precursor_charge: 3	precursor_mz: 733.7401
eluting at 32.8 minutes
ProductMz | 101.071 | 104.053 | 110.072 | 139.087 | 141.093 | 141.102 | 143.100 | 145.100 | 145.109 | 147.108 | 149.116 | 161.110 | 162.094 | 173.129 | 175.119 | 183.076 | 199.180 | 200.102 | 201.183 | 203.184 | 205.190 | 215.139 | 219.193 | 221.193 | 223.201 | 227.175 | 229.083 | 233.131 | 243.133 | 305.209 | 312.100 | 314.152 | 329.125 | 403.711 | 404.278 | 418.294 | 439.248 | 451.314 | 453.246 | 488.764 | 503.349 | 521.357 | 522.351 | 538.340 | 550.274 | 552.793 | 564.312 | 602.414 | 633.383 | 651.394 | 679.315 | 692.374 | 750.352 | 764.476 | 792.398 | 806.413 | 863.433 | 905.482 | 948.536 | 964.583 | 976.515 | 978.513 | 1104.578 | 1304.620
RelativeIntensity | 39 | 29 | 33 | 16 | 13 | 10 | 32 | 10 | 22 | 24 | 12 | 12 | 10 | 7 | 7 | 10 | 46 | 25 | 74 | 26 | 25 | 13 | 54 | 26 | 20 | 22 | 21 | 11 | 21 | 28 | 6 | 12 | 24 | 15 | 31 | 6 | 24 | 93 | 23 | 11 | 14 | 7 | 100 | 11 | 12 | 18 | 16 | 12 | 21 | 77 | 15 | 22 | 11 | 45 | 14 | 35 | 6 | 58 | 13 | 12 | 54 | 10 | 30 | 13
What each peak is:
- 101.07: Imm-Q
- 104.05: Imm-M
- 110.07: Imm-H
- 199.18: a2+
- 200.10: internal-AQ
- 215.14: internal-LE-CO
- 227.18: b2+
- 243.13: internal-LE
- 403.71: b7++
- 451.31: y1+
- 453.25: b8++
- 488.76: b9++
- 522.35: y2+
- 552.79: b10++
- 564.31: b5+
- 633.38: y3-H2O+
- 651.39: y3+
- 692.37: b6+
- 764.48: y4+
- 806.41: b7+
- 905.48: b8+
- 964.58: y6+
- 976.52: b9+
- 978.51: y15-NH3++
- 1104.58: b10+
- 1304.62: b12-H2O+
Top hit: ILEAHQNVAQMSLIEAK(itraq8) (confidence 99%)
Chemical formula: C89[13C]7H163N26[15N]O29S; Intensity explained: 56%

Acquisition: Protein digestion was performed with trypsin. Instrument = Q Exactive.